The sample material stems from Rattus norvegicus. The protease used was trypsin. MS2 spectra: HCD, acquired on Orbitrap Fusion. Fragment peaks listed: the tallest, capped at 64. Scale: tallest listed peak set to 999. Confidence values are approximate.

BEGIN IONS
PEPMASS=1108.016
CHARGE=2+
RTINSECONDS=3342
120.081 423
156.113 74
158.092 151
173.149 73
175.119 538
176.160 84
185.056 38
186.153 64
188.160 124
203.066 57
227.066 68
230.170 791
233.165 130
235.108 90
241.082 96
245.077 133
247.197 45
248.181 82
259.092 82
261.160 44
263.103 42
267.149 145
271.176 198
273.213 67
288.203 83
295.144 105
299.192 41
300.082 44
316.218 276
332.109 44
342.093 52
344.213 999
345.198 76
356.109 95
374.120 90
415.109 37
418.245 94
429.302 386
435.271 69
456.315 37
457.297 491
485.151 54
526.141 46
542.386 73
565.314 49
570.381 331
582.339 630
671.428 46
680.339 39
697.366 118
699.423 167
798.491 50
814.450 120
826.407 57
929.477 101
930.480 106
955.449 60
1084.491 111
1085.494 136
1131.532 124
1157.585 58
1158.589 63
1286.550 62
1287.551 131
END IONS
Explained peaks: 344.213 is b1, 230.170 is intact tag, 582.339 is y4, 175.119 is y1, 457.297 is b2, 120.081 is Imm-F, 429.302 is a2, 570.381 is b3, 316.218 is a1, 271.176 is y2-NH3, 699.423 is b4, 158.092 is y1-NH3, 267.149 is int FF-CO, 1085.494 is y8 M+1, 245.077 is int ED, 233.165 is int FL-CO, 1131.532 is b8, 814.450 is b5, 697.366 is y5, 1084.491 is y8, 930.480 is b6 M+1, 295.144 is int FF, 929.477 is b6, 241.082 is int EE-H2O, 356.109 is int DEE-H2O, 418.245 is y3-NH3, 235.108 is int DF-CO, 374.120 is int DEE, 288.203 is y2, 259.092 is int EE, 542.386 is a3, 435.271 is y3, 227.066 is int ED-H2O, 1286.550 is y10, 955.449 is y7, 203.066 is int DS, 826.407 is y6, 565.314 is y4-NH3, 671.428 is a4, 261.160 is int FL, 332.109 is int SDE, 263.103 is int DF, 680.339 is y5-NH3, 185.056 is int DS-H2O
Sequence: [TMT6plex]-NLLEDDSDEEEDFFLR - firm
Calculated monoisotopic mass: 2214.0167 Da
Matched intensity: 86%
From protein: Vesicle-associated membrane protein 4 (Vamp4, A0ABK0M2V9)
Location: 24-39
Protein's organism: Rattus norvegicus
Precursor neutral mass: 2214.017 Da
Residues whose order the peaks leave open: S7-D8